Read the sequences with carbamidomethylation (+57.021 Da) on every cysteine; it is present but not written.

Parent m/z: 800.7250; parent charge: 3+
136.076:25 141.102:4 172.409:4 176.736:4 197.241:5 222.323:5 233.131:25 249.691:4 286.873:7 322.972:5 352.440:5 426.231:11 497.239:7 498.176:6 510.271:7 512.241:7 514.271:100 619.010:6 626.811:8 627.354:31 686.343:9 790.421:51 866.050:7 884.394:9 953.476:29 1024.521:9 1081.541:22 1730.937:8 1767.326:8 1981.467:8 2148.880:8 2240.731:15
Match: M(ox)IPSQISYPASQGAYYIPGQGR [probable]
Modifications: oxidation on M1
Theoretical neutral mass: 2399.1580 Da
Matched intensity: 71%
Bonds covered: 7 of 21
Measured neutral mass: 2399.153 Da
Order taken from the database: M1-I6, S7-Q12, P18-R22
Fragment annotation:
136.076 imm Y
233.131 a2
426.231 int. IPSQ
497.239 y5-NH3
512.241 int. PASQGA
514.271 y5
627.354 y6
686.343 b6
790.421 y7
953.476 y8
1024.521 y9
1081.541 y10

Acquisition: The analysed material came from Homo sapiens. Spectra were acquired by HCD fragmentation.